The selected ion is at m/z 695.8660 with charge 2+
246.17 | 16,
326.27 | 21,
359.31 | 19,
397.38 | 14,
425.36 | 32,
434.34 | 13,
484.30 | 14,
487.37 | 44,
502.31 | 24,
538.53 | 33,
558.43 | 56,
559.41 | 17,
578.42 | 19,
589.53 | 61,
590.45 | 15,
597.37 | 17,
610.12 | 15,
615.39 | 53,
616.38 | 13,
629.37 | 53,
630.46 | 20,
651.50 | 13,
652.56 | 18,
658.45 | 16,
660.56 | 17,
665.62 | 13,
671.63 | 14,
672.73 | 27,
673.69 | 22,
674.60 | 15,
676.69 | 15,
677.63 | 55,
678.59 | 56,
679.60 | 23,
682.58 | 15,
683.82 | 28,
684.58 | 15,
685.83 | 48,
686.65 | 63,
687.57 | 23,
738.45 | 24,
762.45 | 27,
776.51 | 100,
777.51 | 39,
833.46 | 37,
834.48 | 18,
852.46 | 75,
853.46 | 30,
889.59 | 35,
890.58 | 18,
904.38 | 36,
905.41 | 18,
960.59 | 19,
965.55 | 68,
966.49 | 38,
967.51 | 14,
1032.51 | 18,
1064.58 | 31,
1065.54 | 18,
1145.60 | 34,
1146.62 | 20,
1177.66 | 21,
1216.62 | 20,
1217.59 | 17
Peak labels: 246.17 y2 | 359.31 y3 | 484.30 b5-H2O | 487.37 y4 | 502.31 b5 | 558.43 y5 | 559.41 y5 iso1 | 597.37 b6-H2O | 610.12 y11²⁺ | 615.39 b6 | 616.38 b6 iso1 | 629.37 y6 | 630.46 y6 iso1 | 686.65 p-H2O²⁺ | 762.45 b7 | 776.51 y7 | 777.51 y7 iso1 | 833.46 b8 | 834.48 b8 iso1 | 889.59 y8 | 890.58 y8 iso1 | 904.38 b9 | 905.41 b9 iso1 | 960.59 y9 | 1032.51 b10 | 1145.60 b11 | 1146.62 b11 iso1 | 1216.62 b12 | 1217.59 b12 iso1
Likeliest peptide: TAEEAIFAAQLAR, probability 99%
PTMs: none
Precursor mass error: -5.6 ppm
Intensity explained: 48%
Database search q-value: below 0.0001
Residues the ladder does not order: T1-A2

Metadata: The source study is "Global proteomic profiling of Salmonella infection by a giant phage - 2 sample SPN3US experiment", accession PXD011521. Digestion enzyme: trypsin. The instrument used was LTQ Orbitrap Velos. Fragment tolerance: 0.5 m/z.